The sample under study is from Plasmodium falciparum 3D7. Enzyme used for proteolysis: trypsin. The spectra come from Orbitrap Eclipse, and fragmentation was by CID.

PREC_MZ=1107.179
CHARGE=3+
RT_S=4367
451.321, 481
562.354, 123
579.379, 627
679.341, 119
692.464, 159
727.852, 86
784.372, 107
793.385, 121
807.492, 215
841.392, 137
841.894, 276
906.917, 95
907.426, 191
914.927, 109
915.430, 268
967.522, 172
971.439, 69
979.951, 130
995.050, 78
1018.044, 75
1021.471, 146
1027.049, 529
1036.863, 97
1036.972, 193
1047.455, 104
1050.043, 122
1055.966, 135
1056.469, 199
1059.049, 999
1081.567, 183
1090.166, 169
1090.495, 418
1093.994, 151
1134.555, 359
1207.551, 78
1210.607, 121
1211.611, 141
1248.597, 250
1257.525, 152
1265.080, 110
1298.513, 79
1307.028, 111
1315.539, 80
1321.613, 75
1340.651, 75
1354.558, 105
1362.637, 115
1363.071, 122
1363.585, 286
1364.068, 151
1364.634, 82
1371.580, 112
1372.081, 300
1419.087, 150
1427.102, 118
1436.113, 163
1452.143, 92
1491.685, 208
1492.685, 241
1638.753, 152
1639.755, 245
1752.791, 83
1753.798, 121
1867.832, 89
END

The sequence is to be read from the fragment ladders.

For precursor m/z 1107.179 and charge 3+: neutral mass 3318.515 Da.

Here is the y series, read from the C-terminus and starting from water plus a proton (19.018):
y1 451.321: +432.303 = K(+304.21)
y2 579.379: +128.058 = Q
y3 692.464: +113.085 = L/I
y4 807.492: +115.028 = D
y5 967.522: +160.030 = C(+57.02)
y6 1081.567: +114.045 = N
y7 1210.607: +129.040 = E
What remains between the final y ion and the whole peptide (MH+)? 2108.92 = a gap, left open

Here is the b series, read from the N-terminus and starting from a proton (1.007):
b? 679.341: +678.334 = a gap, left open
b? 793.385: +114.044 = N
b? 907.426: +114.041 = N
b? 1021.471: +114.045 = N
b? 1134.555: +113.084 = L/I
b? 1248.597: +114.042 = N
b? 1362.637: +114.040 = N
b? 1491.685: +129.048 = E
b? 1638.753: +147.068 = F
b? 1752.791: +114.038 = N

Across the two ladders, b 1752.791 to the complement of y 1210.607: 357.13 = a gap, left open

Putting the steps together: (678.334 Da)NNNLNNEFN(357.13 Da)ENC(+57.02)DLQK(+304.21). This is not a full sequence. Mass does not tell L from I, so L stands for either.

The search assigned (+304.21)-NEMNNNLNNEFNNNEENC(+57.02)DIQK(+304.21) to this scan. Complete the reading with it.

(+304.21)-NEM weighs 678.333, for the gap of 678.334.
NNE weighs 357.128, for the gap of 357.13.
The whole peptide comes to 3318.513 Da, against 3318.515 measured.

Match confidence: 99%
Matched peaks: 451.321 (y(1)); 579.379 (y(2)); 692.464 (y(3)); 807.492 (y(4)); 967.522 (y(5)); 1081.567 (y(6)); 1210.607 (y(7)); 784.372 (y(10)(2+)); 841.392 (y(11)(2+)); 914.927 (y(12)(2+)); 679.341 (b(3)); 793.385 (b(4)); 907.426 (b(5)); 1021.471 (b(6)); 1134.555 (b(7)); 1248.597 (b(8)); 1362.637 (b(9)); 1491.685 (b(10)); 1638.753 (b(11)); 1752.791 (b(12)); 562.354 (y(2)-NH3); 841.894 (y(11)(2+) M+1); 1211.611 (y(7) M+1); 1492.685 (b(10) M+1); 1639.755 (b(11) M+1); 1753.798 (b(12) M+1)